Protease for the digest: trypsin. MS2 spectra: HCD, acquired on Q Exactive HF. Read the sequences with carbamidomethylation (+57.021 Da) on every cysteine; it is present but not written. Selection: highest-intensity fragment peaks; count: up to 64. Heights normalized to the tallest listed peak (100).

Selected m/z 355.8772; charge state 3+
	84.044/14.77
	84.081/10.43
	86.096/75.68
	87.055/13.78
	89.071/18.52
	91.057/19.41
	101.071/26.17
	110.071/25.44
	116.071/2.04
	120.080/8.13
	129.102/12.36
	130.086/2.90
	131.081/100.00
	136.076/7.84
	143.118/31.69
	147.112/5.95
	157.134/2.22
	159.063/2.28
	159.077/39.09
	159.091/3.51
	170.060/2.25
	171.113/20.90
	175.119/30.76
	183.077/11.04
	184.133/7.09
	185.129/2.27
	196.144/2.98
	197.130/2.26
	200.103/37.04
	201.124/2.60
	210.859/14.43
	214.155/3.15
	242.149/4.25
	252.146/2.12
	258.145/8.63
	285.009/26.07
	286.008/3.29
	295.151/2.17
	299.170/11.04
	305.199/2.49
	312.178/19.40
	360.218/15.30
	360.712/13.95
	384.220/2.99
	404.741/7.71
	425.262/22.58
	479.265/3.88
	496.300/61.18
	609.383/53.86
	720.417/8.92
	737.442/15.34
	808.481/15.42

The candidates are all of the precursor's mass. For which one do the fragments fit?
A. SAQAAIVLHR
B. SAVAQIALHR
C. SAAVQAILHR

SAVAQIALHR (B). The matched b and y ions number 4 for A, 11 for B and 7 for C.

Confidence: 0.99
What each peak is: 175.119 is y1, 312.178 is y2, 425.262 is y3, 496.300 is y4, 609.383 is y5, 305.199 is y5^2, 737.442 is y6, 808.481 is y7, 404.741 is y7^2, 159.077 is b2, 258.145 is b3, 295.151 is y2-NH3, 720.417 is y6-NH3, 360.712 is y6-NH3^2, 131.081 is a2, 143.118 is int AV-CO, 157.134 is int IA-CO, 171.113 is int AV, 185.129 is int IA, 200.103 is int AQ, 214.155 is int QI-CO, 242.149 is int QI, 299.170 is int VAQ, 84.044 is Q-NH3 immonium, 86.096 is L/I immonium, 101.071 is Q immonium, 110.071 is H immonium